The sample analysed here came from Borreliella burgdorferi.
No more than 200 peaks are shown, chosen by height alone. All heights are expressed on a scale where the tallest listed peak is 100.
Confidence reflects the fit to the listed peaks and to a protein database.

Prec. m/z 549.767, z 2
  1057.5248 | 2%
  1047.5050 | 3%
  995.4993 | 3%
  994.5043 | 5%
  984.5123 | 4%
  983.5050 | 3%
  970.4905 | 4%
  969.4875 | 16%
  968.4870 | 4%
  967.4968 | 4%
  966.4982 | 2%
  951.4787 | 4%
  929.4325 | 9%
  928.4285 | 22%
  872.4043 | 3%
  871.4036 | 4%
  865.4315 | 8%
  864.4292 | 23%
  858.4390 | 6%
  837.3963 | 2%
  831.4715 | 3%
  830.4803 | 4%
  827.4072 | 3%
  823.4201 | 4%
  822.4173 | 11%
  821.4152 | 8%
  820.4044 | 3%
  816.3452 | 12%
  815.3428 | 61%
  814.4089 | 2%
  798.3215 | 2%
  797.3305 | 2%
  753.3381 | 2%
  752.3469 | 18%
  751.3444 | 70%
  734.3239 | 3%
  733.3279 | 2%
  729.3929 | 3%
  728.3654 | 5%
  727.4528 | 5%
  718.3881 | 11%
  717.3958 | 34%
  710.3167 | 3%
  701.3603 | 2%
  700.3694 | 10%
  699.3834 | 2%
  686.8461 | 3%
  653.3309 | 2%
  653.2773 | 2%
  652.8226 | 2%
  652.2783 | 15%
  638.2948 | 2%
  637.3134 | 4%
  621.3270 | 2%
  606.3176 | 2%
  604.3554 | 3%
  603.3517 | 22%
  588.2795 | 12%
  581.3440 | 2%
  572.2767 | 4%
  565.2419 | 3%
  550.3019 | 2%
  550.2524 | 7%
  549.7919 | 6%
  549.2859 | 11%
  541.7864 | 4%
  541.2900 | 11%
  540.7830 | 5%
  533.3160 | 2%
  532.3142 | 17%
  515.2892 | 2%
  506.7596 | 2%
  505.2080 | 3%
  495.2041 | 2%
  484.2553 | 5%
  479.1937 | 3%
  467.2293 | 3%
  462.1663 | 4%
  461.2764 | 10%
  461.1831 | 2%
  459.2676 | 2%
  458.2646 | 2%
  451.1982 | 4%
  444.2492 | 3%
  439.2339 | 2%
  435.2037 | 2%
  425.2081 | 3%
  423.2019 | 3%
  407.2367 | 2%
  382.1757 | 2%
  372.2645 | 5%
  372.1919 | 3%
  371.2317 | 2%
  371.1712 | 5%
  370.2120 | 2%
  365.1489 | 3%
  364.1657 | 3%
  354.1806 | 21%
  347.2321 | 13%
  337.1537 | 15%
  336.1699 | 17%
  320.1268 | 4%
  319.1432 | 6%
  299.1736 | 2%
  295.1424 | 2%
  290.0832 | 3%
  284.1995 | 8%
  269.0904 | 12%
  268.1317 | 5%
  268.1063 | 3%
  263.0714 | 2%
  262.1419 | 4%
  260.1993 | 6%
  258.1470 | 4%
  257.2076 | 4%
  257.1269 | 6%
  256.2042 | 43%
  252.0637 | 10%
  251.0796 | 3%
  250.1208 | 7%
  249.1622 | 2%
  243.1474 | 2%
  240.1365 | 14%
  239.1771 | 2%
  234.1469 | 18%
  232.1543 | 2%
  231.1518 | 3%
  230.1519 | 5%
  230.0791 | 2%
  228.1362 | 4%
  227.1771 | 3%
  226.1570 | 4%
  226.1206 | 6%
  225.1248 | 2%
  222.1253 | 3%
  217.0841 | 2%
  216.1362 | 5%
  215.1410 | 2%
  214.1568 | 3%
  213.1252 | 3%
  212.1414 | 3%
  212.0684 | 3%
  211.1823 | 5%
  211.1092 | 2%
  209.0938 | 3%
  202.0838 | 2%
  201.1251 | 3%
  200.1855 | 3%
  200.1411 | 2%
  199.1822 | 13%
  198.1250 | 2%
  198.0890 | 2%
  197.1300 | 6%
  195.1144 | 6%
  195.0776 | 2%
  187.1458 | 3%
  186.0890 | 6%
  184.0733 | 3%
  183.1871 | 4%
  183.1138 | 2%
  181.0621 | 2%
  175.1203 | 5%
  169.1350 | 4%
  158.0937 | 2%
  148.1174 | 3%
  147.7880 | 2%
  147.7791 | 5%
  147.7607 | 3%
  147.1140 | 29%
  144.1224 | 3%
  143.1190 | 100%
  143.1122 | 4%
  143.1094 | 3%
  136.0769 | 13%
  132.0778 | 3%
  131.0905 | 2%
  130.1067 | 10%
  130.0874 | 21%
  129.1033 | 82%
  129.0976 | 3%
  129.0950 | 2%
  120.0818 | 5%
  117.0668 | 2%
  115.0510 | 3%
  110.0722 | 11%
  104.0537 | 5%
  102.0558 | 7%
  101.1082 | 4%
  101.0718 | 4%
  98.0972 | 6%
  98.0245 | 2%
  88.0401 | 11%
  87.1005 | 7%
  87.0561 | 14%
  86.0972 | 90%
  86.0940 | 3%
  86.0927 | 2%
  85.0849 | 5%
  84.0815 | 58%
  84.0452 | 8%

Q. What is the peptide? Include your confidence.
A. KNS[Phospho]DINLSK
Conf.: 99%

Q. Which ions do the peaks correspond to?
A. 84.0815: immonium K-17, 85.0849: immonium K-17 isotope, 86.0972: immonium L/I, 87.0561: immonium N, 87.1005: immonium L/I isotope, 88.0401: immonium D, 101.1082: a1, 129.1033: y1-18, 130.0874: y1-17, 130.1067: y1-18 isotope, 131.0905: y1-17 isotope, 147.1140: y1, 216.1362: y2-18, 226.1206: b2-17, 234.1469: y2, 243.1474: b2, 347.2321: y3, 444.2492: y4-17, 461.2764: y4

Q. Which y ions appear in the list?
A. y1, y2, y3 and y4.

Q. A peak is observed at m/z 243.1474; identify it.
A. m/z 243.1474: b2, the first 2 residues (KN), charge 1+.

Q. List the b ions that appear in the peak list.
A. b2.